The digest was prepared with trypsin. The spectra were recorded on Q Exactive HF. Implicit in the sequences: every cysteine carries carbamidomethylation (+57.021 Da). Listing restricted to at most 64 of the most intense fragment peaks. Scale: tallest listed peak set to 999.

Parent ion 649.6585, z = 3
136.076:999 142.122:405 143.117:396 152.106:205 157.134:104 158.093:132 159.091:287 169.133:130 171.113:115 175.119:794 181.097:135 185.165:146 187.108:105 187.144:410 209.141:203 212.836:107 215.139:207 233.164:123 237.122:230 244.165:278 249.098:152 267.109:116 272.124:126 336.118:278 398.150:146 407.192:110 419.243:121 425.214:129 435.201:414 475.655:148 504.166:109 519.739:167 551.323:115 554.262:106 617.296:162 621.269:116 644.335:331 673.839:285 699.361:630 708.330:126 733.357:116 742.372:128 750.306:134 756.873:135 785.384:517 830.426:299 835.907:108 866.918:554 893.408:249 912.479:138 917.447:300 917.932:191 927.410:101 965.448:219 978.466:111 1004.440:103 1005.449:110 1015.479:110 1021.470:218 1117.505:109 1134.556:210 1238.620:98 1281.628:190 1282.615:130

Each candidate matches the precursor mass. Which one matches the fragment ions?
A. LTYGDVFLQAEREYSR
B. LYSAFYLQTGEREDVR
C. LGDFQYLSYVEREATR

Which one? A, LTYGDVFLQAEREYSR. Matched b and y ions by option: 9 for A, 4 for B and 3 for C.

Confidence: secure, 99%
Fragment annotation: 175.119 [y1]; 425.214 [y3]; 554.262 [y4]; 699.361 [y11^2+]; 756.873 [y12^2+]; 785.384 [y13^2+]; 866.918 [y14^2+]; 917.447 [y15^2+]; 215.139 [b2]; 158.093 [y1-NH3]; 893.408 [y7-NH3]; 1021.470 [y8-NH3]; 1134.556 [y9-NH3]; 1281.628 [y10-NH3]; 187.144 [a2]; 272.124 [int GDV]; 336.118 [int YGD]; 136.076 [Y immonium]